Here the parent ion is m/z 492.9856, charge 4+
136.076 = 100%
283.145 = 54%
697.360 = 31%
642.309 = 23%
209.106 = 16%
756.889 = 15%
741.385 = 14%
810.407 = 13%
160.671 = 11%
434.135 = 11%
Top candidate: YFFNNREEQVGTEHAK - 60%; else anything else - 40%
Fragment annotation: 642.31 [y6] | 741.39 [y7] | 283.15 [a2] | 136.08 [imm. Y]

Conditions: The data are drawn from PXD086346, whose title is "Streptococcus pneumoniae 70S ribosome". Source organism: Streptococcus pneumoniae TIGR4. Purified 70S ribosomes were lysed in LDS buffer with nuclease. 20 µg of protein was run partway into a 10% Bis-Tris gel and Coomassie stained. Each lane was cut into three slices and digested with trypsin. LC-MS/MS on a Q Exactive HF. Recorded for this sample: strain: TIGR4; material: purified 70S ribosome; genotype: wild type; extract: in-gel trypsin digest, three gel slices. The peptides result from digestion with trypsin. For these measurements the instrument was Q Exactive HF.